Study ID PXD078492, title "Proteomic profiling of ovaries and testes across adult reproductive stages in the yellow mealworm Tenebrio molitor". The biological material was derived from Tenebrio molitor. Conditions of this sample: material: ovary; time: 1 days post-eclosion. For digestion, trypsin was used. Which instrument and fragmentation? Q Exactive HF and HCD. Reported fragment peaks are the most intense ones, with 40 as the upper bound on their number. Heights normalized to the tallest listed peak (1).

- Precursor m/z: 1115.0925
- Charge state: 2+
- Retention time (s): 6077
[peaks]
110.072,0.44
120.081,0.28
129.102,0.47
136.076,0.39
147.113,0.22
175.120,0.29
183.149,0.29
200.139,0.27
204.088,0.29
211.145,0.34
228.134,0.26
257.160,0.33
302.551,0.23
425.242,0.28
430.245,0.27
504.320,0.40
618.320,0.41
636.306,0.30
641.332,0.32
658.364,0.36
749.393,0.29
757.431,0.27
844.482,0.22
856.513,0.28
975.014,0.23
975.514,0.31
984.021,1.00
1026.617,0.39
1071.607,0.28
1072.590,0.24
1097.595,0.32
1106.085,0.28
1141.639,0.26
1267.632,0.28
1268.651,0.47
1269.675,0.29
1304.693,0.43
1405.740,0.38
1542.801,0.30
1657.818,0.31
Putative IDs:
#1 VYPIVDHTYDAVVVGAGGAGLR | firm
Chemical formula: C101H157N27O30
Calculated monoisotopic mass: 2228.1590 Da
Error: +5.1 ppm
Explained intensity: 56%
Bond coverage: 11 of 21
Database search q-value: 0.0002
Stretches of unproven order: V1-Y2, P3-V5, A11-V12, G15-L21
Fragment assignments: Imm-H (110.072), Imm-Y (136.076), y1 (175.120), internal-PI-CO (183.149), internal-PI (211.145), internal-VGA (228.134), internal-PIVD (425.242), y8-NH3 (641.332), y8 (658.364), y9 (757.431), y10 (856.513), y20-H2O++ (975.014), y20-NH3++ (975.514), y20++ (984.021), y12 (1026.617), parent-H2O++ (1106.085), y13 (1141.639), y14 (1304.693), y15 (1405.740), y16 (1542.801), y17 (1657.818)